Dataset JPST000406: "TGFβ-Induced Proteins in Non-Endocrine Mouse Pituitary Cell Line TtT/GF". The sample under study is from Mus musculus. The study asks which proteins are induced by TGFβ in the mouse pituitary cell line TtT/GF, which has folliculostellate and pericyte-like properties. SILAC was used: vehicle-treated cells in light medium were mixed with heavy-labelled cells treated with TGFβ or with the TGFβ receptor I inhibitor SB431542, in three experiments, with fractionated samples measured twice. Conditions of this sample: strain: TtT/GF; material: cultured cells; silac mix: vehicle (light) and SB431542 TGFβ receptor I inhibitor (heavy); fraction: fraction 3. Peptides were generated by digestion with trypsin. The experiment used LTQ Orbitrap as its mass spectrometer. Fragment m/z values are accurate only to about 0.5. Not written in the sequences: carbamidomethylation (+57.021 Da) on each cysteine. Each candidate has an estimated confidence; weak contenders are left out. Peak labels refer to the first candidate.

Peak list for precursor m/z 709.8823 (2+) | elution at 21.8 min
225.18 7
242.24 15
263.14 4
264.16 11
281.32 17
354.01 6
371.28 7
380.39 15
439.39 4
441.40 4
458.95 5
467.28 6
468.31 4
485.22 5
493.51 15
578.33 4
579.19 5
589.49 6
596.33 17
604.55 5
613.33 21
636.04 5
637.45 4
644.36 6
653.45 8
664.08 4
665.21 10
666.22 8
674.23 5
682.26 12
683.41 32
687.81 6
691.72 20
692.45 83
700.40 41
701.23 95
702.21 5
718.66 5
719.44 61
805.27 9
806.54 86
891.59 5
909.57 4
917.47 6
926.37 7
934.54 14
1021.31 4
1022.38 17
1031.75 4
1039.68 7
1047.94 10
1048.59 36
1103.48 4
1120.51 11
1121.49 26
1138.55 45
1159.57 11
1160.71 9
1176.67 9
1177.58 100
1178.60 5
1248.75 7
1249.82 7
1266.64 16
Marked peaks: y2 (281.32), y3 (380.39), y4 (493.51), y6 (719.44), y7 (806.54), y8 (934.54), y9 (1048.59), y10 (1177.58), y10++ (589.49), y11++ (653.45), b2 (242.24), b3 (371.28), b4 (485.22), b5 (613.33), b6 (700.40), b8 (926.37), b9 (1039.68), b10 (1138.55), b11 (1266.64), y2-H2O (263.14), y2-NH3 (264.16), y8-NH3 (917.47), y10-H2O (1159.57), b2-NH3 (225.18), b4-H2O (467.28), b5-NH3 (596.33), b6-H2O (682.26), b8-NH3 (909.57), b10-H2O (1120.51), b10-NH3 (1121.49), b11-H2O (1248.75), precursor-H2O++ (701.23), y10-H2O isotope (1160.71), y10 isotope (1178.60), b11-H2O isotope (1249.82)
Peptide: LQENQSPELVQK(+6)
Match confidence: firm
Next best: none in contention
Mods: a heavy SILAC label on K12
Chemical formula: C54[13C]6H101N17O22
Calculated monoisotopic mass: 1417.7508 Da
Precursor error: -0.6 ppm
Bond coverage: 10 of 11
Source protein: Protein OS-9 (Os9, Q8K2C7)
Species: Mus musculus
Observed mass: 1417.750 Da
Order not shown by the fragments: P7-E8